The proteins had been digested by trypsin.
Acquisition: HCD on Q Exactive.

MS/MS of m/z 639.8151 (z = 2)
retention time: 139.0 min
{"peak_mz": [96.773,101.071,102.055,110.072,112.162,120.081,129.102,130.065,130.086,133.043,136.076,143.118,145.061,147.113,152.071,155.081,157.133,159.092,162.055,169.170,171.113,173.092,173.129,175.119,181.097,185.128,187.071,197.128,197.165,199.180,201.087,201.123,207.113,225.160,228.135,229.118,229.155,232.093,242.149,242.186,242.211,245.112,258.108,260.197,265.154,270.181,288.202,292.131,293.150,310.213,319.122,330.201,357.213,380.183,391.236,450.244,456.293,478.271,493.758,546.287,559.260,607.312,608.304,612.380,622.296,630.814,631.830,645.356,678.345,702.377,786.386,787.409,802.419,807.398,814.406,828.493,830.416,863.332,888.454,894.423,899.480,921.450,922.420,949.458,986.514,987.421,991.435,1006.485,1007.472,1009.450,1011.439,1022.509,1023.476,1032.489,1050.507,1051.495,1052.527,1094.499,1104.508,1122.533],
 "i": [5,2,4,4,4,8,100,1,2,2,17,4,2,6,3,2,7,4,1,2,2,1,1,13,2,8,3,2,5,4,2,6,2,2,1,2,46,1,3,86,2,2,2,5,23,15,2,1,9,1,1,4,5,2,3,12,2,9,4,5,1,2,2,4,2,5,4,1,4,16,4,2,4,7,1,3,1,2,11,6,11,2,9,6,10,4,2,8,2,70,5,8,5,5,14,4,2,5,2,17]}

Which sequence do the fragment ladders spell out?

The neutral mass is 1277.616 Da for the 2+ precursor at m/z 639.8151.

Beginning at water plus a proton (19.018), read the y ions from the C-terminus:
y1 147.113: +128.095 = K
y2 260.197: +113.084 = L/I
y3 391.236: +131.039 = M
y(n) 678.345: +287.109 = possibly T + W (order not shown)
y(n) 807.398: +129.053 = E
y(n) 922.420: +115.022 = D
y(n) 1009.450: +87.030 = S
y(n) 1122.533: +113.083 = L/I
From the end of the y ladder to the whole peptide (MH+): 156.09 = V with the terminal +57.02

b series | from N-terminus | start H+ (1.007):
b2 270.181: +269.174 = possibly L/I + R (order not shown)
b3 357.213: +87.032 = S

From these steps alone: (+57.02)-VLSDE[gap 287.109]MLK. Leu and Ile weigh the same, so both are written L.

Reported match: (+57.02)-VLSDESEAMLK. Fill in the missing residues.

SEA weighs 287.112, for the gap of 287.109.
Its calculated mass is 1277.617 Da, and the precursor gives 1277.616.

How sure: 0.85
Identified fragments: Imm-E = 102.055, a1 = 129.102, y1-NH3 = 130.086, y1 = 147.113, internal-EA-CO = 173.092, internal-LS-CO = 173.129, internal-EA = 201.087, internal-LS = 201.123, a2 = 242.186, y2 = 260.197, b2 = 270.181, b3 = 357.213, y3 = 391.236, prec-H2O^2 = 630.814, y6 = 678.345, y7 = 807.398, y8 = 922.420, y9-H2O = 991.435, y9 = 1009.450, y10 = 1122.533